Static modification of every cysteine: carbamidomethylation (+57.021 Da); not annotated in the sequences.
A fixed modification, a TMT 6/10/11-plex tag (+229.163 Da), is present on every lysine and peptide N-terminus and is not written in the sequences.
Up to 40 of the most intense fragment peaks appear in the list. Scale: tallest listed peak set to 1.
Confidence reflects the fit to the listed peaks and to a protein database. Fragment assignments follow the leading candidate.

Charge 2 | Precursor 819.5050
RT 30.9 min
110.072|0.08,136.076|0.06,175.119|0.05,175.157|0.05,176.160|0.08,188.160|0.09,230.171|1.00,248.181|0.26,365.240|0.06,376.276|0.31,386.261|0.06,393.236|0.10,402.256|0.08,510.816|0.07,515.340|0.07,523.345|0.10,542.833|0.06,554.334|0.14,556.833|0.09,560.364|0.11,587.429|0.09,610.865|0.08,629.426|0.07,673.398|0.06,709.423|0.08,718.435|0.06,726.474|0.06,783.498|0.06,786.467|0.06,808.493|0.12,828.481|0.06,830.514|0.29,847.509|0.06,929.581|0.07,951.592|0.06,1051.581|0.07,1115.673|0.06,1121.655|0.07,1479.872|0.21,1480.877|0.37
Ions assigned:
mz,ion
376.28,y1 +K
523.35,y2 +F
709.42,y3 +W
808.49,y4 +V
1051.58,y7 +GAD
587.43,b1 +K
830.51,b4 +GAD
929.58,b5 +V
1115.67,b6 +W
230.17,whole tag
Proposed peptides:
- KGADVWFK - almost certain
Modifications: only the fixed ones | Theoretical neutral mass: 1636.9909 Da | Error: +2.7 ppm | Backbone bonds with an ion: 5 of 7 | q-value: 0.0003 | From protein: Protein S100-A8 (S100A8, P05109) | Species: Homo sapiens | Precursor neutral mass: 1636.995 Da | Order not fixed by the main ion series: G2-D4

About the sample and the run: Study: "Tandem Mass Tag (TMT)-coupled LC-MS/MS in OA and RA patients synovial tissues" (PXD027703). The sample originates from Homo sapiens. Sample details: run type: fraction series; material: synovial tissue; mixed groups: rheumatoid arthritis pools and osteoarthritis pools; extract: high pH reversed-phase peptide fraction. The enzyme used for digestion was trypsin. MS2 spectra: HCD, acquired on Q Exactive.